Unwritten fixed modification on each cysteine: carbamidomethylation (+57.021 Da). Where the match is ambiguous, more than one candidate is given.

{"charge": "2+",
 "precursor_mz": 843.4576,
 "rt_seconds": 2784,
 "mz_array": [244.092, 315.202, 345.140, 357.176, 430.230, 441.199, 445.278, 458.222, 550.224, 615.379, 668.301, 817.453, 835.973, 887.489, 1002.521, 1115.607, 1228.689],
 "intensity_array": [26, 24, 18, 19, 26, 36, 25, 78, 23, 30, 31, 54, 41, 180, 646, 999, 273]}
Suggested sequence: LTNEILDASNGLGAAVK [90%]
Precursor mass error: +0.6 ppm; Matched intensity: 93%; Bond coverage: 6 of 16; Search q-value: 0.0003; Taxon: Clavibacter nebraskensis; Measured neutral mass: 1684.901 Da; Stretches of unproven order: L1-E4, A8-N10, G11-L12, G13-K17
Matched peaks:
m/z 244.09: internal NE
m/z 345.14: internal TNE
m/z 357.18: internal NEI
m/z 430.23: a4
m/z 441.20: b4-NH3
m/z 445.28: y5
m/z 458.22: b4
m/z 615.38: y7
m/z 887.49: y10
m/z 1002.52: y11
m/z 1115.61: y12
m/z 1228.69: y13

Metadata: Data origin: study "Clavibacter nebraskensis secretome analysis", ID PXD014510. The sample is from Clavibacter nebraskensis NCPPB 2581. Conditions of this sample: material: bacterial secretome; strain: DOAB232 (weakly aggressive); medium: tomato xylem sap (non-host). The peptides result from digestion with trypsin. The spectra were recorded on Q Exactive.